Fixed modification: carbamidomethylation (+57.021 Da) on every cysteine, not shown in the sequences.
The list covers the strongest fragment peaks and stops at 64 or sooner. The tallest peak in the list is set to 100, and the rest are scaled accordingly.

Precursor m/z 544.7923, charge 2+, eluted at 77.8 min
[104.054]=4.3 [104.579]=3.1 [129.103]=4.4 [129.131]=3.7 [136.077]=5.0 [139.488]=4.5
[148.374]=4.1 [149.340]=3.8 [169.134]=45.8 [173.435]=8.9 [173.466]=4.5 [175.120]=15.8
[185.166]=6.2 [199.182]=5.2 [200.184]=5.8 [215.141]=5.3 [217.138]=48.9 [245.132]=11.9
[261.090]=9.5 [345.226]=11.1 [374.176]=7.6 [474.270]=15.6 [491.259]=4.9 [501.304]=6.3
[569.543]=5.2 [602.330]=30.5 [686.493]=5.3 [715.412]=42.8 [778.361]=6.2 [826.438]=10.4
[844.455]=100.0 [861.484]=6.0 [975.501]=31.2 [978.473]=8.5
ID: LMELQEAVR (firm)
Formula: C46H81N13O15S; Monoisotopic mass: 1087.5696 Da; Explained intensity: 69%; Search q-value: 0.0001; Observed mass: 1087.570 Da; Residues the ladder does not order: A7-V8
Peak labels: imm(M) (104.054); y1 (175.120); a2 (217.138); b2 (245.132); int(ME) (261.090); y3 (345.226); b3 (374.176); y4 (474.270); y5 (602.330); y6 (715.412); y7-H2O (826.438); y7 (844.455); y8 (975.501)

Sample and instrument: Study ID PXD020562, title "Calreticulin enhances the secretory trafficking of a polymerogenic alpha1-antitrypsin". The sample was obtained from Homo sapiens. Conditions of this sample: strain: Huh7.5; material: hepatoma cells; treatment: transfected with eYFP-ATZ; extract: GFP-Trap pull-down of eYFP-ATZ. Proteins were proteolysed with trypsin. Fragmentation method: HCD.